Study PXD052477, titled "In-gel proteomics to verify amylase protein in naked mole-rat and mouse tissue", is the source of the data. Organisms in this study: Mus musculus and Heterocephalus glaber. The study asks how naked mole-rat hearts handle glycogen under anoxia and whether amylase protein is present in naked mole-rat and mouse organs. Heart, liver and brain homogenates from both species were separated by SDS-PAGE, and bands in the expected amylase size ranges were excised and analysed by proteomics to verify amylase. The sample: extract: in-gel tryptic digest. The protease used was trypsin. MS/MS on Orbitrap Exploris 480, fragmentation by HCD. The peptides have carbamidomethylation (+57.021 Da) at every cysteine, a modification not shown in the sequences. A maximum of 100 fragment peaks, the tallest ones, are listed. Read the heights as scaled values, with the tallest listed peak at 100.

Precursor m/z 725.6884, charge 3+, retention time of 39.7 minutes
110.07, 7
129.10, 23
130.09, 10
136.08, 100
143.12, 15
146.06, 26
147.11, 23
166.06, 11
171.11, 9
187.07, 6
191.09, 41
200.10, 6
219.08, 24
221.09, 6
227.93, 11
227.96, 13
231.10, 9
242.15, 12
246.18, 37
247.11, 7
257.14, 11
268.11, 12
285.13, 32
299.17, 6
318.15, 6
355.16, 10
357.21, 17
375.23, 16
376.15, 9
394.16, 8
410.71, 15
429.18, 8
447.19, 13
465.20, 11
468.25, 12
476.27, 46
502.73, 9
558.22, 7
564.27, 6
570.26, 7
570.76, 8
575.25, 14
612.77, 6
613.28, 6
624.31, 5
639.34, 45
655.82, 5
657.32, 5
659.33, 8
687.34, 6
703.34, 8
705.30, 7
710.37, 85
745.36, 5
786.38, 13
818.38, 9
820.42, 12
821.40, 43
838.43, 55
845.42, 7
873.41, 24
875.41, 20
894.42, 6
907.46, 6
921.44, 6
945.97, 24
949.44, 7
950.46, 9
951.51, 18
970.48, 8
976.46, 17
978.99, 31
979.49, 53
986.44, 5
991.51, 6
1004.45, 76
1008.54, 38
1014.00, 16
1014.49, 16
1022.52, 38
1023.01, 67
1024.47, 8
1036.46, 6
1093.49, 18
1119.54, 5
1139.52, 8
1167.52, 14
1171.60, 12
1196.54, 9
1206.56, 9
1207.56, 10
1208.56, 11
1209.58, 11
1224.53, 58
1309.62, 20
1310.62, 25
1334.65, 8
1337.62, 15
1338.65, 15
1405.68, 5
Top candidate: MSGSGRELGEYGLQAYTEVK
Certainty: confident, 99%
Modifications: none
Chemical formula: C93H147N25O33S
Theoretical neutral mass: 2174.0314 Da
Bond coverage: 15 of 19
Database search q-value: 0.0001
Observed mass: 2174.043 Da
Residues whose order the peaks leave open: G3-E7
Assignments:
y1-H2O+: 129.10
y1-NH3+: 130.09
imm Y: 136.08
internal-LG-CO: 143.12
y1+: 147.11
internal-LG: 171.11
internal-GE: 187.07
a2+: 191.09
internal-QA: 200.10
b2+: 219.08
internal-YG: 221.09
internal-TE: 231.10
internal-LQ: 242.15
y2+: 246.18
internal-GLQ: 299.17
y3-H2O+: 357.21
y3+: 375.23
internal-YTE-H2O: 376.15
internal-YTE: 394.16
y7-H2O++: 410.71
y4+: 476.27
b10++: 502.73
b11-H2O++: 575.25
b12++: 612.77
b12++ isotope: 613.28
y5+: 639.34
b7+: 705.30
y6+: 710.37
b8+: 818.38
y7-H2O+: 820.42
y7-NH3+: 821.40
y7+: 838.43
b9+: 875.41
y8+: 951.51
y18-NH3++: 970.48
a10+: 976.46
y18++: 978.99
y18++ isotope: 979.49
b10-H2O+: 986.44
y9-NH3+: 991.51
b10+: 1004.45
y9+: 1008.54
y19-NH3++: 1014.00
y19++: 1022.52
a11+: 1139.52
b11+: 1167.52
y10+: 1171.60
a12+: 1196.54
b12+: 1224.53
a13+: 1309.62
a13+ isotope: 1310.62
b13+: 1337.62